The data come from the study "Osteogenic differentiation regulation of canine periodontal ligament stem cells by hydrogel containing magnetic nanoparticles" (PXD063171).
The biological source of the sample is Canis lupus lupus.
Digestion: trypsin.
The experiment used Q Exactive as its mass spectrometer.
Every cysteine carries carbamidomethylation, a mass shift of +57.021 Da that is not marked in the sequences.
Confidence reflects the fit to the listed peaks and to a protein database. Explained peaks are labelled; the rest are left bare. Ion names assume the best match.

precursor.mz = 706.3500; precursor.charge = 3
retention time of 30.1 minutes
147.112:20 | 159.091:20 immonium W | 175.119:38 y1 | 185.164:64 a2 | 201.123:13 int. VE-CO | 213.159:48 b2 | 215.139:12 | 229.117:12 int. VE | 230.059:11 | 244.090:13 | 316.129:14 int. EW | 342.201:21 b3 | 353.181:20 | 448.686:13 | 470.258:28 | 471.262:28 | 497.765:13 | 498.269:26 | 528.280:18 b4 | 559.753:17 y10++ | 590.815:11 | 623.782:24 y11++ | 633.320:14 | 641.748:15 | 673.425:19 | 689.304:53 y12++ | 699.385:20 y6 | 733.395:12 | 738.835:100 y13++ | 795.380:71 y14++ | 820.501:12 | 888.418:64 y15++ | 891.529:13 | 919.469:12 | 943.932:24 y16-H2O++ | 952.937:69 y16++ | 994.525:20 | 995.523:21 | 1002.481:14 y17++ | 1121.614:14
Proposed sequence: LVEWIVMQCGSDVGRPDR, 99%
Mods: only the fixed ones
Calculated mass: 2116.0194 Da
Precursor mass error: +4.1 ppm
Share of listed intensity explained: 67%
Bonds covered: 10 of 17
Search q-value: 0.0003
Source protein: Transgelin (TAGLN, A0A8C0RDD6)
Location: 30-47
Taxon: Canis lupus
Observed mass: 2116.028 Da
Stretches of unproven order: C9-D12, V13-D17